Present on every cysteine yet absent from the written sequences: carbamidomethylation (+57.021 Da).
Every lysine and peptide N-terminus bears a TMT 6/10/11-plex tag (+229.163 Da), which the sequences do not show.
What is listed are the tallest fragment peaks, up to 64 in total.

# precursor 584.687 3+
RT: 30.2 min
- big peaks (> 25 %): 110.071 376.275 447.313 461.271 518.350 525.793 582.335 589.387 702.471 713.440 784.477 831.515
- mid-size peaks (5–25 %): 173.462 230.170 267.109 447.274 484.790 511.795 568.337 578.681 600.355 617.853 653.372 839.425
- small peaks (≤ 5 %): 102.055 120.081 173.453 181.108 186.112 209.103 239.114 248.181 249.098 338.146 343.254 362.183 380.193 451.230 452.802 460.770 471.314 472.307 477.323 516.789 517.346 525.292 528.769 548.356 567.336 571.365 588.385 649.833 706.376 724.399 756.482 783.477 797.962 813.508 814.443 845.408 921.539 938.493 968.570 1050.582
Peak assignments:
y1: 376.28
y2: 447.31
y3: 518.35
y4: 589.39
y5: 702.47
y6: 831.52
y7: 968.57
y7++: 484.79
b1: 343.25
b2: 471.31
b3: 600.36
b4: 713.44
b5: 784.48
b6: 921.54
b6++: 461.27
b7: 1050.58
b7++: 525.79
b8++: 582.34
b9++: 617.85
b10++: 653.37
y6-H2O: 813.51
y8-NH3++: 511.80
y9-NH3++: 568.34
b7-H2O++: 516.79
a5: 756.48
precursor-H2O+++: 578.68
int(AH-CO): 181.11
int(AH): 209.10
int(HE-CO): 239.11
int(HE-H2O): 249.10
int(HE): 267.11
int(AHE): 338.15
int(HEL-H2O): 362.18
int(HEL): 380.19
int(ELAH): 451.23
imm E: 102.06
imm H: 110.07
whole tag: 230.17
Ranked matches:
  IQELAHELAAAK (very high)
Chemical formula: C73[13C]8H136N18[15N]2O22
Share of listed intensity explained: 89%
Bonds covered: 11 of 11
From protein: Peroxisomal membrane protein PEX14 (PEX14, O75381)
Taxon: Homo sapiens
Observed mass: 1751.039 Da
Order not shown by the fragments: none

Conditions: The sample was sourced from Homo sapiens. The sample: material: sperm from semen; clinical group: normal. Proteins were cut into peptides with trypsin. Instrument = Orbitrap Fusion; fragmentation = HCD.